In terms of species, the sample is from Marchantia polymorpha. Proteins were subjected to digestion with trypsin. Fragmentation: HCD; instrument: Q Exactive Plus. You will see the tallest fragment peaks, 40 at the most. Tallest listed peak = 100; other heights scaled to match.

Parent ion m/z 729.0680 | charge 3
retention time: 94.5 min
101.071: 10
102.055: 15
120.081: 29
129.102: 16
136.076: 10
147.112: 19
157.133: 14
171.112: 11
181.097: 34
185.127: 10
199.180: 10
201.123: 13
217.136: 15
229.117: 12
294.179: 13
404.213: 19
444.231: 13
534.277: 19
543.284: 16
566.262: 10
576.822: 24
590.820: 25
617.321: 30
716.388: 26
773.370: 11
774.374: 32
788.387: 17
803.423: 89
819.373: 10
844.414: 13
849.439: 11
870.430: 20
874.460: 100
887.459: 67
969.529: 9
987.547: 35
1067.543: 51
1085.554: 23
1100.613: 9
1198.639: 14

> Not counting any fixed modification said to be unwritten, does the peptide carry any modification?
Negative.

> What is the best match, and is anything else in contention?
1. VPSQFTNLPTLLASVNVDAAK (high)

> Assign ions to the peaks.
m/z 147.11: y1
m/z 404.21: y4
m/z 617.32: y6
m/z 716.39: y7
m/z 803.42: y8
m/z 874.46: y9
m/z 987.55: y10
m/z 1100.61: y11
m/z 774.37: b7
m/z 887.46: b8
m/z 1085.55: b10
m/z 1198.64: b11
m/z 129.10: y1-H2O
m/z 201.12: y2-NH3
m/z 969.53: y10-H2O
m/z 870.43: b8-NH3
m/z 1067.54: b10-H2O
m/z 157.13: int(LA-CO)
m/z 185.13: int(LA)
m/z 101.07: imm(Q)
m/z 120.08: imm(F)